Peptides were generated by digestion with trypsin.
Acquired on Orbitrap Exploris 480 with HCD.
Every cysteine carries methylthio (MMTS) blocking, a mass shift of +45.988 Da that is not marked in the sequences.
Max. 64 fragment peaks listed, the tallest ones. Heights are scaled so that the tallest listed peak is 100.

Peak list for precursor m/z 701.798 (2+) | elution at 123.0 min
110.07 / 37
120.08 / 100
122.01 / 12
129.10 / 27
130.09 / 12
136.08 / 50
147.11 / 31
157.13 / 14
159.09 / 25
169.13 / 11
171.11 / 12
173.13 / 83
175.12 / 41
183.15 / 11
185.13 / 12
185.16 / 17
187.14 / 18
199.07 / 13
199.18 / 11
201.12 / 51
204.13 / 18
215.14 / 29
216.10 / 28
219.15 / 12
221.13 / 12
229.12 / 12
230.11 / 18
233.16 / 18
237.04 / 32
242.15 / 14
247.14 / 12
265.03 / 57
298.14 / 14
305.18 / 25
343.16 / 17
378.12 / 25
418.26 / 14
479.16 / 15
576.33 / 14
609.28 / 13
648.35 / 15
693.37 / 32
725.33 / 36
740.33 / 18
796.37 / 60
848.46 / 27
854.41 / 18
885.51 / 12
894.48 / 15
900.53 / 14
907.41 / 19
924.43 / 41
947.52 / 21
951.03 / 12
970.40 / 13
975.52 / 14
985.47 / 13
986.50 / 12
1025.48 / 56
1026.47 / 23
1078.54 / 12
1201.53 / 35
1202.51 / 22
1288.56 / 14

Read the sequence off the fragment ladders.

Since the precursor at m/z 701.798 has charge 2+, its neutral mass is 1401.581 Da.

From the C-terminus, the y series, with water plus one proton (19.018) as its origin:
y1 147.11: +128.09 = K
y2 204.13: +57.02 = G
y3 305.18: +101.05 = T
y4 418.26: +113.08 = L/I
y6 576.33: +158.07 = a gap that could be A + S, or G + T
y7 725.33: +149.00 = C(+45.99)
y8 796.37: +71.04 = A
y9 924.43: +128.06 = Q
y10 1025.48: +101.05 = T
Interval from the last y ion to the full peptide (MH+): 377.11 = residues left unassigned

b ladder from the N-terminus, baseline proton = 1.007:
b2 265.03: +264.02 = a gap that could be C(+45.99) + D
b3 378.12: +113.09 = L/I
b4 479.16: +101.04 = T

Putting the steps together: [264.02 Da]LTQAC[158.07 Da]LTGK. This is not a full sequence. Read L as L or I.

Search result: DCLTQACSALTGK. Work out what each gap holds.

The gap of 264.02 is DC(mmts), calculated 264.024.
The gap of 158.07 is SA, calculated 158.069.
Calculated mass 1401.576 Da; observed 1401.581 Da.

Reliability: 99%
Peak labels: 129.10 (y1-H2O); 130.09 (y1-NH3); 147.11 (y1); 204.13 (y2); 237.04 (a2); 265.03 (b2); 305.18 (y3); 378.12 (b3); 418.26 (y4); 479.16 (b4); 576.33 (y6); 725.33 (y7); 796.37 (y8); 907.41 (y9-NH3); 924.43 (y9); 1025.48 (y10)